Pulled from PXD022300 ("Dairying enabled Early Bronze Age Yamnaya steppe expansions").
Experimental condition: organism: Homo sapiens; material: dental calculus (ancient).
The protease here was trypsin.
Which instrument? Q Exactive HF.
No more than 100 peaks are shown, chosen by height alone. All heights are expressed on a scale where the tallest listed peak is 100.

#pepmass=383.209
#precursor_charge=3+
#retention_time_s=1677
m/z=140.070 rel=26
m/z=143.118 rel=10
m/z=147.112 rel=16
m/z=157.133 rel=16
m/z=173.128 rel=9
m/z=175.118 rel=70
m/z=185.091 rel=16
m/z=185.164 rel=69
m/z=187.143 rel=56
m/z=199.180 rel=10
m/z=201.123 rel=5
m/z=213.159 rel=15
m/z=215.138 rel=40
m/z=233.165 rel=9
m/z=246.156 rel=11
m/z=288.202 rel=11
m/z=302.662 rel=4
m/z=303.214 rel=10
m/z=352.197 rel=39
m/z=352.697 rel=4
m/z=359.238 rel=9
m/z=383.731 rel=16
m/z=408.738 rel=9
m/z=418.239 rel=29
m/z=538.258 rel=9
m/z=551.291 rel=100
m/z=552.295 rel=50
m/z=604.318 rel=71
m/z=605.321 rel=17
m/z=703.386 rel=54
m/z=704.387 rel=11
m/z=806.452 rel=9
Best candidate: ETTLVWDRK - secure
Modified residues: none
Calculated monoisotopic mass: 1146.6033 Da
Bonds covered: 6 of 8
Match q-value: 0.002
Precursor neutral mass: 1146.605 Da
Labelled peaks: 147.112 y1, 302.662 y4++, 303.214 y2, 352.197 y5++, 352.697 y5++ isotope, 408.738 y6++, 418.239 y3, 604.318 y4, 605.321 y4 isotope, 703.386 y5, 704.387 y5 isotope